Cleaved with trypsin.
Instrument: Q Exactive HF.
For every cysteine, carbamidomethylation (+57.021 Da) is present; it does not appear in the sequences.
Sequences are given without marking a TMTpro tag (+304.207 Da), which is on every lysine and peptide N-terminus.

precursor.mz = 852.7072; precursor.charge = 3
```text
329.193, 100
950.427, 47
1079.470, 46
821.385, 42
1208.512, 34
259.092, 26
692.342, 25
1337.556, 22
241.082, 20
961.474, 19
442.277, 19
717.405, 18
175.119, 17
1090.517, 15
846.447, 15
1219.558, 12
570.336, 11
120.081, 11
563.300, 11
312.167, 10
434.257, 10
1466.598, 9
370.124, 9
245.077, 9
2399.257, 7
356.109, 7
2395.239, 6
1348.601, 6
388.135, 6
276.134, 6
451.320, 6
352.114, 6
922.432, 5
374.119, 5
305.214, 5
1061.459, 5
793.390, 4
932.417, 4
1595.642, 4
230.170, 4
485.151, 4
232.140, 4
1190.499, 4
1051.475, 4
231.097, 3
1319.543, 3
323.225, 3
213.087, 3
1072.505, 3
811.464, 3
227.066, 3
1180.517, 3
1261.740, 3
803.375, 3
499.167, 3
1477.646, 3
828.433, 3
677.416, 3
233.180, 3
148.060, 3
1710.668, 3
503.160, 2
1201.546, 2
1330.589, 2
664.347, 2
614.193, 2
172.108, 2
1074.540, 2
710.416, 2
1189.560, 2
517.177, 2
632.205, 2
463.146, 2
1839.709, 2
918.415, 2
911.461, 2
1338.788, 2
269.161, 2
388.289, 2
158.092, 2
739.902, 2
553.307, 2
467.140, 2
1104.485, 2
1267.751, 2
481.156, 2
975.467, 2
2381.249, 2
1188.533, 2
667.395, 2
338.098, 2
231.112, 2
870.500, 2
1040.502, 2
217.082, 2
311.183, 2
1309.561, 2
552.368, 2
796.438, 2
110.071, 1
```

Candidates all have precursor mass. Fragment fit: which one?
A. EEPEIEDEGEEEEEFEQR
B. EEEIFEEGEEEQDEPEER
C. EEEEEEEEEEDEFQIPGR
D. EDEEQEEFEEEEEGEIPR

C, which is EEEEEEEEEEDEFQIPGR.

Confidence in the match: confident
Interpreted peaks:
120.081  imm F
158.092  y1-NH3
175.119  y1
217.082  internal ED-CO
227.066  internal ED-H2O
231.097  internal EE-CO
232.140  y2
241.082  internal EE-H2O
245.077  internal ED
259.092  internal EE
276.134  internal FQ
305.214  intact tag
311.183  y3-H2O
312.167  y3-NH3
329.193  y3
356.109  internal EED-H2O
370.124  internal EEE-H2O
374.119  internal EED
388.135  internal EEE
434.257  b1
442.277  y4
503.160  internal EEED
517.177  internal EEEE
553.307  y5-NH3
563.300  b2
570.336  y5
664.347  a3
692.342  b3
717.405  y6
793.390  a4
803.375  b4-H2O
821.385  b4
828.433  y7-H2O
846.447  y7
922.432  a5
932.417  b5-H2O
950.427  b5
961.474  y8
1051.475  a6
1061.459  b6-H2O
1072.505  y9-H2O
1079.470  b6
1090.517  y9
1180.517  a7
1190.499  b7-H2O
1201.546  y10-H2O
1208.512  b7
1219.558  y10
1309.561  a8
1319.543  b8-H2O
1330.589  y11-H2O
1337.556  b8
1348.601  y11
1466.598  b9
1477.646  y12
1595.642  b10
1710.668  b11
1839.709  b12